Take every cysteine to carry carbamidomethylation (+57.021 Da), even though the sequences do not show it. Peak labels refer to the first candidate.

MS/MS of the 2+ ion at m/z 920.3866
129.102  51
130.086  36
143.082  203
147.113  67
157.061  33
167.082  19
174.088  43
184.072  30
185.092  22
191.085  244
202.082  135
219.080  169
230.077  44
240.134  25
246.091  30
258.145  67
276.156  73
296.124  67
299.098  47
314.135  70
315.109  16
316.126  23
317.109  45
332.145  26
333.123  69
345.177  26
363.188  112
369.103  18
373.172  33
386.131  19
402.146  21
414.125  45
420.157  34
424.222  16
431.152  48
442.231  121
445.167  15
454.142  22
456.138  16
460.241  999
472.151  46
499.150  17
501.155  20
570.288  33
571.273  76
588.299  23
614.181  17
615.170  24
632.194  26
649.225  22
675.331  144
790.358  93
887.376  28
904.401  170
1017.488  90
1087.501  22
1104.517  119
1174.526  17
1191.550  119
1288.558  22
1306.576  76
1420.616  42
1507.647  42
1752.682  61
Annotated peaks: y1-H2O+ at 129.10, y1-NH3+ at 130.09, y1+ at 147.11, int PS-H2O at 167.08, int NS-CO at 174.09, int NS-H2O at 184.07, int PS at 185.09, a2+ at 191.09, int NS at 202.08, b2+ at 219.08, int ND at 230.08, int MN at 246.09, y2-H2O+ at 258.15, y2+ at 276.16, int PSE-H2O at 296.12, int SND-H2O at 299.10, int PSE at 314.14, b3-H2O+ at 315.11, int NSN at 316.13, int SND at 317.11, b3+ at 333.12, y3-H2O+ at 345.18, y3+ at 363.19, b4-H2O+ at 402.15, b4+ at 420.16, int NSND at 431.15, y4-H2O+ at 442.23, int NDSQ at 445.17, y4+ at 460.24, y5-H2O+ at 570.29, y5-NH3+ at 571.27, y5+ at 588.30, b6-NH3+ at 632.19, b6+ at 649.23, y6+ at 675.33, y7+ at 790.36, y8-NH3+ at 887.38, y8+ at 904.40, y9+ at 1017.49, y10+ at 1104.52, y11-NH3+ at 1174.53, y11+ at 1191.55, y12-H2O+ at 1288.56, y12+ at 1306.58, y13+ at 1420.62, y14+ at 1507.65
Matches:
* SMNSNDSSLNDSQPSEK [99%]
Modifications: none
Precursor error: -0.1 ppm
Backbone bonds with an ion: 15 of 16
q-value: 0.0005
Organism: Spodoptera frugiperda
Precursor neutral mass: 1838.759 Da
Order not fixed by the main ion series: S1-M2

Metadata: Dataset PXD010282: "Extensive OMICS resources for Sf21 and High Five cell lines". Organisms in this study: Spodoptera frugiperda and Trichoplusia ni. Conditions of this sample: strain: Sf21; material: cells; extract: tryptic peptides, high pH reversed-phase prefractionated; method: MaxQuant Andromeda peak list, HCD FTMS. The protein sample was treated with trypsin for digestion. Where isotope peaks gave a fragment's charge, it was converted to its singly charged m/z.